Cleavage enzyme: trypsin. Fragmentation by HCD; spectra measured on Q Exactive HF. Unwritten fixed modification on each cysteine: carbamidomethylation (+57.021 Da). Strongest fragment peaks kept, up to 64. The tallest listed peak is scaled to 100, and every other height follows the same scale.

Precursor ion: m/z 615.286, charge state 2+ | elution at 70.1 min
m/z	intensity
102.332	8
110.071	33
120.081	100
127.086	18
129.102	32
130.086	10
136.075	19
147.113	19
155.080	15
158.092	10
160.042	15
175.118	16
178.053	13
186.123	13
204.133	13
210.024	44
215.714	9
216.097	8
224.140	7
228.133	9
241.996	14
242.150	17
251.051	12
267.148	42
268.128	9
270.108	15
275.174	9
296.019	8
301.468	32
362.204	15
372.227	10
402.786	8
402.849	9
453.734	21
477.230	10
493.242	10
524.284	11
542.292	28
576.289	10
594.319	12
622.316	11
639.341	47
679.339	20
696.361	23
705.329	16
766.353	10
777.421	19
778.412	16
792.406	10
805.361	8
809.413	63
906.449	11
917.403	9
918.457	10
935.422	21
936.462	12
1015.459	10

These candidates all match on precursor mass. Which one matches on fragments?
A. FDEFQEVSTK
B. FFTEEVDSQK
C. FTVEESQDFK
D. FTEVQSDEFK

B, namely FFTEEVDSQK. b and y ions that find a matching peak: 1 for A, 7 for B, 2 for C and 2 for D.

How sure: almost certain
Annotated peaks: 147.113 (y1); 275.174 (y2); 362.204 (y3); 477.230 (y4); 576.289 (y5); 705.329 (y6); 935.422 (y8); 129.102 (y1-H2O); 130.086 (y1-NH3); 917.403 (y8-H2O); 267.148 (a2); 120.081 (F immonium)